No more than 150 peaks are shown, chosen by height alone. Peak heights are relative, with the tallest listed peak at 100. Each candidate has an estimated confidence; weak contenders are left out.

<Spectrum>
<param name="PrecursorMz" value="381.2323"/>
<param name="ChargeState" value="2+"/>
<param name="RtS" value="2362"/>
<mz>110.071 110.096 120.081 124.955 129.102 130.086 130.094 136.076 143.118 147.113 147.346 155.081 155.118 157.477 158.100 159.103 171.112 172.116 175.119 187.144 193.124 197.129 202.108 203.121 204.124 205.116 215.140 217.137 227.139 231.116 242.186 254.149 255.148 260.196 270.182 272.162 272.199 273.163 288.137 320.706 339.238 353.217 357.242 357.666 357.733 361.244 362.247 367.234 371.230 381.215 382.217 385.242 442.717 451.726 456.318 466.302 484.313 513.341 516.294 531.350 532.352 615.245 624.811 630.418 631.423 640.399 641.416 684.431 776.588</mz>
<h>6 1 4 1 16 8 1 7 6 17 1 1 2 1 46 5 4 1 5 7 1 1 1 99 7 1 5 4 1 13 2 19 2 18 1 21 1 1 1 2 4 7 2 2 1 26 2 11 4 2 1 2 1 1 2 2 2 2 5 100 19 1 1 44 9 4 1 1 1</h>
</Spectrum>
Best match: MVGITLK
Est. probability: 0.98
Mods: none; Molecular formula: C34H64N8O9S; Bonds covered: 6 of 6; Stretches of unproven order: none
Explained peaks: y5 531.350, a2 203.121, y6 630.418, y3 361.244, int(GIT) 272.162, y5 13C 532.352, int(GIT-18) 254.149, y2 260.196, y1 147.113, y1-18 129.102, b2 231.116, y6 13C 631.423, y1-17 130.086, a2 13C 204.124, int(IT-28) 187.144, int(GI-28) 143.118, int(IT) 215.140, int(VGIT) 371.230, int(GI) 171.112, y3 13C 362.247, y2-18 242.186, int(GITL) 385.242, y5-18 513.341, y4-18 456.318, int(IT-18) 197.129, int(GI) 13C 172.116, int(GIT) 13C 273.163, b3 288.137, int(VGI) 270.182

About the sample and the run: The biological source of the sample is Homo sapiens. Enzyme: trypsin. Note that fragmentation was by HCD.